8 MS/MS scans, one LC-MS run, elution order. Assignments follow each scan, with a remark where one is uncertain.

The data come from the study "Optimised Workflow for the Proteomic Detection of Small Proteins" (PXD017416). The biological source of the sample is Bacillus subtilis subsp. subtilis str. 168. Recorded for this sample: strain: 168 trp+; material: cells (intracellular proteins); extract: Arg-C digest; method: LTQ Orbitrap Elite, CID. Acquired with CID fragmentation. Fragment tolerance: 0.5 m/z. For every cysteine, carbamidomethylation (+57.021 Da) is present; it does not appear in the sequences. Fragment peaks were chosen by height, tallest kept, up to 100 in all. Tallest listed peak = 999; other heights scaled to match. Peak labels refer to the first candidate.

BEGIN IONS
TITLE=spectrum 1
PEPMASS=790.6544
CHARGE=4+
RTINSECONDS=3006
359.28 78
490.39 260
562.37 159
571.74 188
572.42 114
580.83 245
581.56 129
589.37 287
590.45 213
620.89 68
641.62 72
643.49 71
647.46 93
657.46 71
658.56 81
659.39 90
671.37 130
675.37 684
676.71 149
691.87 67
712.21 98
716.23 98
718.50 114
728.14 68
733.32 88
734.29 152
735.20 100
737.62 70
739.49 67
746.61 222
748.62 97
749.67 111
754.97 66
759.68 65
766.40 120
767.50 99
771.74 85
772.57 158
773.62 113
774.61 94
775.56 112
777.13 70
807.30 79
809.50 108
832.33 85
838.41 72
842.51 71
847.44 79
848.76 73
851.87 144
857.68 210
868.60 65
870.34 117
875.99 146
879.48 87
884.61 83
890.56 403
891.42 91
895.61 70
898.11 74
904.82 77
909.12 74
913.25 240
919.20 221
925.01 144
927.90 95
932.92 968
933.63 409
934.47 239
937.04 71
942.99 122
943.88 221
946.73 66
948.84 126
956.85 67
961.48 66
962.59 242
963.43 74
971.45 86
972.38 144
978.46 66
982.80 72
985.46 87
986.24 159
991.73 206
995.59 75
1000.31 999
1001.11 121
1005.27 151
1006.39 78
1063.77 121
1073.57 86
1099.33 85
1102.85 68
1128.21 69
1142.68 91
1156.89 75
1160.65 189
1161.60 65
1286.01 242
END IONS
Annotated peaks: y3 at 359.28, y4 at 490.39, y5-NH3 at 572.42, y5 at 589.37, b6 at 647.46, b12(2+) at 658.56, y6 at 718.50, b7 at 734.29, y13(2+) at 759.68, y7 at 847.44, b8-H2O at 879.48, b24(3+) at 890.56, b17(2+) at 943.88, y8 at 962.59, y8 isotope at 963.43, y17(2+) at 971.45, b18(2+) at 1000.31, y9 at 1063.77, b20(2+) at 1099.33, b21(2+) at 1156.89, y10 at 1160.65, y10 isotope at 1161.60, b23(2+) at 1286.01
Matches: {"GEEAFISYPHSPVKVMIIPTDEEVMIAR at M+1": 0.99}
PTMs: none; From protein: Acetate kinase (ackA, P37877); Residues: 361-388; Taxon: Bacillus subtilis

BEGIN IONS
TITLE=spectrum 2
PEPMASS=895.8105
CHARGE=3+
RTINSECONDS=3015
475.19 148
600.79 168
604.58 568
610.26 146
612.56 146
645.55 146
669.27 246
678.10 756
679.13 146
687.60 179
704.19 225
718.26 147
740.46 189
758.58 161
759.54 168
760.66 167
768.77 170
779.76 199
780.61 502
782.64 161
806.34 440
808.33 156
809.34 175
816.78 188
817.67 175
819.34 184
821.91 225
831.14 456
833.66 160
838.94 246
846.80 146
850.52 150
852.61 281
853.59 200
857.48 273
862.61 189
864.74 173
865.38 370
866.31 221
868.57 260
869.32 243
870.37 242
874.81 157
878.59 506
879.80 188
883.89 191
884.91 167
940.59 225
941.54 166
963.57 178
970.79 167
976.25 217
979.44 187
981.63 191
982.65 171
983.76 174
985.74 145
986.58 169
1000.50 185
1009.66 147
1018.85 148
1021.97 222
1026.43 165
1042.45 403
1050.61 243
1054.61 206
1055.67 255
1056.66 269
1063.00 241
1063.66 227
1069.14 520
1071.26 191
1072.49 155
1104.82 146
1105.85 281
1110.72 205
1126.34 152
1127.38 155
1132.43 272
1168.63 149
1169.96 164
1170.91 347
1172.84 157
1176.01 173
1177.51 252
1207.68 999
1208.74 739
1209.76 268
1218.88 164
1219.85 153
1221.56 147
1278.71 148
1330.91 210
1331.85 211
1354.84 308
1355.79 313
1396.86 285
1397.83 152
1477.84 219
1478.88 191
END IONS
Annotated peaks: y10(2+) at 604.58, b11(2+) at 610.26, y11(2+) at 678.10, b20(3+) at 780.61, y7 at 868.57, y8 at 981.63, y18(2+) at 1069.14, y9 at 1110.72, y10 at 1207.68, y10 isotope at 1208.74, b11 at 1218.88, b12 at 1331.85, y11 at 1354.84, y11 isotope at 1355.79
Matches: {"GNYTLGIKEQ[Deamidated]LIFPEIDYDKVTK": 0.60, "GNYTLGIKEQLIFPEIDYDKVTK at M+1": 0.30}
Deamidation and a 13C precursor both add about 1 Da.
From protein: Large ribosomal subunit protein uL5 (rplE, P12877); Residues: 126-148; Taxon: Bacillus subtilis

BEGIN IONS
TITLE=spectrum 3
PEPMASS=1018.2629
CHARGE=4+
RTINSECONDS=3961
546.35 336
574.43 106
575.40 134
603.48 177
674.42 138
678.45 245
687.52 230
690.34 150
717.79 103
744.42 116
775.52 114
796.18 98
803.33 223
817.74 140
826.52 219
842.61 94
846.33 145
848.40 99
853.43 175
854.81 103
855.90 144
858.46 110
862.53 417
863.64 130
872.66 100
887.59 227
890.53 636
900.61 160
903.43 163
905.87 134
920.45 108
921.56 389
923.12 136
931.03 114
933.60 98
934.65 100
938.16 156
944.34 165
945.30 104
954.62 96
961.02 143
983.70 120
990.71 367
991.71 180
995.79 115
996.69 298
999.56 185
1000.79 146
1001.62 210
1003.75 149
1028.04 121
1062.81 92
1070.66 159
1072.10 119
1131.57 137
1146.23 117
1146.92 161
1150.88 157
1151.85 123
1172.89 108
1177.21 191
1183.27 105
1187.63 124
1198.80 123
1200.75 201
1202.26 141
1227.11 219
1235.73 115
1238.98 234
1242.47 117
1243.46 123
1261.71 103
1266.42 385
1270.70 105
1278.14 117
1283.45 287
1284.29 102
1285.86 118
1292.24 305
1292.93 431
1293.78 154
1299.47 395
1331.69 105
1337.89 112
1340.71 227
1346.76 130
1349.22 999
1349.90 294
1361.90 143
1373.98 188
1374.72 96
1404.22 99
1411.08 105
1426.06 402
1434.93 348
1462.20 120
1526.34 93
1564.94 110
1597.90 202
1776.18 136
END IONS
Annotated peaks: y5 at 603.48, y6 at 674.42, y7 at 775.52, y8 at 862.53, y8 isotope at 863.64, b8-H2O at 903.43, b8 at 921.56, y9 at 933.60, y10 at 990.71, y10 isotope at 991.71, y19(2+) at 996.69, b21(2+) at 1235.73, b11-H2O at 1261.71, b22(2+) at 1292.24, b12-H2O at 1374.72, y28(2+) at 1526.34
Matches: {"MNIFEASQPNFLEQLDLSKYTLLPNTAGASTAEEAVR at M+1": 0.85}
PTMs: none; From protein: Thiazole synthase (thiG, O31618); Residues: 47-83; Taxon: Bacillus subtilis

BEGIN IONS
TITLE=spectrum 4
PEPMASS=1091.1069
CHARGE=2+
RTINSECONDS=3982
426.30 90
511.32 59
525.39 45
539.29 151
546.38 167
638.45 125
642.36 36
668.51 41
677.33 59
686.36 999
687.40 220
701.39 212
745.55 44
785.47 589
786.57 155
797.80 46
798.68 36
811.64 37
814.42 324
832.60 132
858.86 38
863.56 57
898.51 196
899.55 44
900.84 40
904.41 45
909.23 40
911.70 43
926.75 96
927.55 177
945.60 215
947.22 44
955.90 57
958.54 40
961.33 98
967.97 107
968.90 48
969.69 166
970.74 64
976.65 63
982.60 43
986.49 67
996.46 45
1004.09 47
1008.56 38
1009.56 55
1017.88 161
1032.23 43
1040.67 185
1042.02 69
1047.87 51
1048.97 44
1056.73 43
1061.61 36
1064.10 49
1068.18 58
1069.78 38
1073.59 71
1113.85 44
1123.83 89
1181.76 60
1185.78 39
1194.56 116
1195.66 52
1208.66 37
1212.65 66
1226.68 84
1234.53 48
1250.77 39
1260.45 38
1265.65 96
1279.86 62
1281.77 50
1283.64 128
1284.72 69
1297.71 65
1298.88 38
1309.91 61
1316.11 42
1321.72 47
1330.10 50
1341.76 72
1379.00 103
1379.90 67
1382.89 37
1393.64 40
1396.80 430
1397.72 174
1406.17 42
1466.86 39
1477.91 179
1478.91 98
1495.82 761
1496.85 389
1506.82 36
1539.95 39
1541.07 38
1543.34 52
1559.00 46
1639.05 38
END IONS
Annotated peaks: b6-H2O at 525.39, b7 at 642.36, y6 at 686.36, y6 isotope at 687.40, y7 at 785.47, y7 isotope at 786.57, y8 at 898.51, y8 isotope at 899.55, a10 at 927.55, b20(2+) at 961.33, y9 at 969.69, y9 isotope at 970.74, b21(2+) at 1017.88, y10 at 1040.67, b13-H2O at 1194.56, b13-H2O isotope at 1195.66, y12-H2O at 1208.66, b13 at 1212.65, y12 at 1226.68, b14-H2O at 1265.65, b14 at 1283.64, b14 isotope at 1284.72, y13 at 1341.76, b15 at 1396.80, b15 isotope at 1397.72, b16-H2O at 1477.91, b16-H2O isotope at 1478.91, b16 at 1495.82, b16 isotope at 1496.85, y15 at 1539.95, y15 isotope at 1541.07, y16 at 1639.05
Matches: {"SGAVDIVVVDSVAALVPKAEIE": 0.99}
PTMs: none; From protein: Protein RecA (recA, P16971); Residues: 133-154; Taxon: Bacillus subtilis

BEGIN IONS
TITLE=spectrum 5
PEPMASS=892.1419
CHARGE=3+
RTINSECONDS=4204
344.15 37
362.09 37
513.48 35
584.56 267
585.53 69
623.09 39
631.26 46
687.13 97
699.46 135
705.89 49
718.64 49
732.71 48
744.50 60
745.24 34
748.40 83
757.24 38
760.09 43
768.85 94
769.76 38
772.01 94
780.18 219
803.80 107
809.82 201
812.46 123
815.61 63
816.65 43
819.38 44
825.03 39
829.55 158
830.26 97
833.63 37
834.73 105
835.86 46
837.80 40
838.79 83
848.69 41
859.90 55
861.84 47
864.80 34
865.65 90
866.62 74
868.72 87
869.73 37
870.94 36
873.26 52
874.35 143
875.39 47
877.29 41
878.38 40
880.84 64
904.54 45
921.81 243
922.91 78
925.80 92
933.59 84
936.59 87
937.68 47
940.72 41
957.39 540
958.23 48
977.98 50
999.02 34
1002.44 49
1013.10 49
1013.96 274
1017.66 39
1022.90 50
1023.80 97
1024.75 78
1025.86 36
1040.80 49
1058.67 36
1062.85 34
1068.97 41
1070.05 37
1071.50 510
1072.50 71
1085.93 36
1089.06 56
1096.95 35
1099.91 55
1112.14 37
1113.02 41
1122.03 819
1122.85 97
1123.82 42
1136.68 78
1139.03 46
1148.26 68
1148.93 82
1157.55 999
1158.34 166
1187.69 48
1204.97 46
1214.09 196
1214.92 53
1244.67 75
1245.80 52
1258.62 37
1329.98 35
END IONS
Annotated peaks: y4 at 513.48, y5 at 584.56, y5 isotope at 585.53, y12(2+) at 687.13, y6 at 699.46, y21(3+) at 748.40, y22(3+) at 772.01, y14(2+) at 780.18, y23(3+) at 809.82, y7 at 812.46, y15(2+) at 829.55, y24(3+) at 838.79, y17(2+) at 921.81, y8 at 925.80, y18(2+) at 957.39, y19(2+) at 1013.96, y9-NH3 at 1023.80, y9-NH3 isotope at 1024.75, y9 at 1040.80, y20(2+) at 1071.50, y21(2+) at 1122.03, y22(2+) at 1157.55, y10 at 1187.69, y23(2+) at 1214.09, y11 at 1244.67, y11 isotope at 1245.80
Matches: {"CSIATDIAALVADKGFDLLDAPIKR at M+1": 0.50, "CSIATDIAAIVADKGFDLLDAPIKR at M+1": 0.50}
The sequence fits with Ile and with Leu.

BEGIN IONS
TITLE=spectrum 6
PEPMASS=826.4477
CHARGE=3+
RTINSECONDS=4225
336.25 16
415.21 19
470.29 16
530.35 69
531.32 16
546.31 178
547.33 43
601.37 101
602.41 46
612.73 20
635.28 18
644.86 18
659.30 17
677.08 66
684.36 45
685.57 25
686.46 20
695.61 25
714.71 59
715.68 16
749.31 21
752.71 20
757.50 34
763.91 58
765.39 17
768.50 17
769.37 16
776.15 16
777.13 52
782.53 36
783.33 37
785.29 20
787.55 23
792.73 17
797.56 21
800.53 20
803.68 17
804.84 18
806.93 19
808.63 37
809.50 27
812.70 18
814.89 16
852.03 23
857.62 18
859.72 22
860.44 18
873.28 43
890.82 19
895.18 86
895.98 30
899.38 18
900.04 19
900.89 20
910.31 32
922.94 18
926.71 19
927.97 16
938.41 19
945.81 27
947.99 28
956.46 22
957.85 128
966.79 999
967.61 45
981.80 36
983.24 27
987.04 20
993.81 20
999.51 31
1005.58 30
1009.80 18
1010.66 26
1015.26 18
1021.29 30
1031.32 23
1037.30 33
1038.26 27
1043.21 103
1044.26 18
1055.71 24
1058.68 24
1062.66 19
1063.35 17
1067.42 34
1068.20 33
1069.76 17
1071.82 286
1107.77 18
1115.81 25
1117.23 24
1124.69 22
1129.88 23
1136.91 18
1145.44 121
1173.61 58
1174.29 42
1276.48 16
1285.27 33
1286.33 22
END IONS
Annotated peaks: y5 at 546.31, y5 isotope at 547.33, b16-H2O(3+) or b16-NH3(3+) at 601.37, b7 at 800.53, b17-H2O(2+) or b17-NH3(2+) at 957.85, b17(2+) at 966.79, b19(2+) at 1071.82, b20(2+) at 1145.44
Matches: {"NELDKVTEVLQTPDHVLPLFGL": 0.99}
PTMs: none; From protein: FMN reductase (NADPH) (nfrA1, P39605); Residues: 140-161; Taxon: Bacillus subtilis

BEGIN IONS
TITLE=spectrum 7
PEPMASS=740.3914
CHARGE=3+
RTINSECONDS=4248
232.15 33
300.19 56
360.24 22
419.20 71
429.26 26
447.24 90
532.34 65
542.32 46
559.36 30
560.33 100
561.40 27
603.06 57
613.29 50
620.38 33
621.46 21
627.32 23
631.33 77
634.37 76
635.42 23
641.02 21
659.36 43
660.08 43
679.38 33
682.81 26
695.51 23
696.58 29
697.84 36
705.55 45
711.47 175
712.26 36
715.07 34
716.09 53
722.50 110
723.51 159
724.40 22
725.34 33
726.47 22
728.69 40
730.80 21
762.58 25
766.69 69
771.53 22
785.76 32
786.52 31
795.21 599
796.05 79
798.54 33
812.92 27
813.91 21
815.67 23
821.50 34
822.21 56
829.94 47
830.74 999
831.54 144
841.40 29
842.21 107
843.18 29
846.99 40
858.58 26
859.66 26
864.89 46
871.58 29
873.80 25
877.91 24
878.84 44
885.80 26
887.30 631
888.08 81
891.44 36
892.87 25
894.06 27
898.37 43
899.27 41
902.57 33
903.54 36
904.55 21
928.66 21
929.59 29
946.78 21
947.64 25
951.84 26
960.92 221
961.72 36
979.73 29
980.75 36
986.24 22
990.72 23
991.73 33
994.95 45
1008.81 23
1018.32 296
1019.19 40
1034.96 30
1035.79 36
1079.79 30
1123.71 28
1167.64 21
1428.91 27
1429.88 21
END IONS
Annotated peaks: y2 at 232.15, b3 at 300.19, b4-H2O at 429.26, b4 at 447.24, b5-H2O at 542.32, b5 at 560.33, b5 isotope at 561.40, b6 at 631.33, y6 at 634.37, y6 isotope at 635.42, y12(2+) at 659.36, y20(3+) at 711.47, y13(2+) at 716.09, y15(2+) at 795.21, y16(2+) at 830.74, y17(2+) at 887.30, y8 at 891.44, b9 at 902.57, y18(2+) at 960.92, y19(2+) at 1018.32
Matches: {"SPDFIAGTLLSLLEKGTEN[Deamidated]GR": 0.95}
PTMs: deamidation on N19; From protein: Benzil reductase ((S)-benzoin forming) (yueD, O32099); Residues: 215-235; Taxon: Bacillus subtilis

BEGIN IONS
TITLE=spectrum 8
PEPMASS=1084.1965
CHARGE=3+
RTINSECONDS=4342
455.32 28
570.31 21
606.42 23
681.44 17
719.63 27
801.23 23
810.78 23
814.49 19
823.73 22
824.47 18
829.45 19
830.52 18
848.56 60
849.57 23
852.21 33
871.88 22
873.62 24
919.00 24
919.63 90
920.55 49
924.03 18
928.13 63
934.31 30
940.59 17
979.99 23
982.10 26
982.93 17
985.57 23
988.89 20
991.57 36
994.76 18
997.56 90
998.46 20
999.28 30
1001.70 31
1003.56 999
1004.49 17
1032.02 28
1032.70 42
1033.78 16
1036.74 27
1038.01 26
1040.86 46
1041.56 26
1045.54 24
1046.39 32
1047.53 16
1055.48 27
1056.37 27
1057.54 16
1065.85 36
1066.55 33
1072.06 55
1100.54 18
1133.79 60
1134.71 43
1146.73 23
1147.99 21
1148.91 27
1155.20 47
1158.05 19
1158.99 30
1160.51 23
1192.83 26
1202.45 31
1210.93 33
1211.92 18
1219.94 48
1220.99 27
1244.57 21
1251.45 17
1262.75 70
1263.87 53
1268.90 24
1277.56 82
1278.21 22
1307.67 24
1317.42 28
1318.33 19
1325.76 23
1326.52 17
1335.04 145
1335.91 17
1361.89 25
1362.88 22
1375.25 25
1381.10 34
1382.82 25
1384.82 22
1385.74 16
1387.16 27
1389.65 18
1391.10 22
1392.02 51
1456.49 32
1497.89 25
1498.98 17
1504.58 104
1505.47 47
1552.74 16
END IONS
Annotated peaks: y5 at 606.42, y6 at 719.63, y7 at 848.56, y7 isotope at 849.57, y8 at 919.63, y8 isotope at 920.55, y17(2+) at 982.10, y26-H2O(3+) or y26-NH3(3+) at 997.56, y26(3+) at 1003.56, y9 at 1032.70, y9 isotope at 1033.78, y10 at 1133.79, y10 isotope at 1134.71, y20(2+) at 1155.20, y11 at 1262.75, y11 isotope at 1263.87, y22(2+) at 1277.56, y23(2+) at 1335.04, y12 at 1361.89, y12 isotope at 1362.88, y26(2+) at 1504.58
Matches: {"ELPELDDEFAKDIDEEVETLAELTEKTK at M+1": 0.99}
PTMs: none; From protein: Trigger factor (tig, P80698); Residues: 246-273; Taxon: Bacillus subtilis